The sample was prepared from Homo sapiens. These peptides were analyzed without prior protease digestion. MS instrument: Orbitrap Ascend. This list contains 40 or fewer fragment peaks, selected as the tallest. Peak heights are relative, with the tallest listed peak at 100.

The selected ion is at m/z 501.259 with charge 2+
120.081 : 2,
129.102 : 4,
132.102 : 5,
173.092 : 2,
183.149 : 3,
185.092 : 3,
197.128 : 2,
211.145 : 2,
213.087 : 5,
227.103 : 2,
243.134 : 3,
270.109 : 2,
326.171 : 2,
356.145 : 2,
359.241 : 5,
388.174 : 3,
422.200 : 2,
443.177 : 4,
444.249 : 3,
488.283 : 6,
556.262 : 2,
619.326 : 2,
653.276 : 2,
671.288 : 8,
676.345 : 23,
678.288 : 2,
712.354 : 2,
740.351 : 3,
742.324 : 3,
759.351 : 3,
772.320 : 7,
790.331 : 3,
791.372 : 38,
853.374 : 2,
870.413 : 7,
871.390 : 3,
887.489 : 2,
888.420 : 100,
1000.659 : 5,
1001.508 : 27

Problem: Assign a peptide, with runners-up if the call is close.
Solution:
1. LPDGMEARL (0.99)

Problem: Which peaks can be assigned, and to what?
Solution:
132.102  y1
183.149  a2
185.092  PD-CO internal
211.145  b2
213.087  PD internal
270.109  PDG internal
326.171  b3
359.241  y3
488.283  y4
619.326  y5
676.345  y6
791.372  y7
870.413  b8
871.390  y8-NH3
888.420  y8
1001.508  prec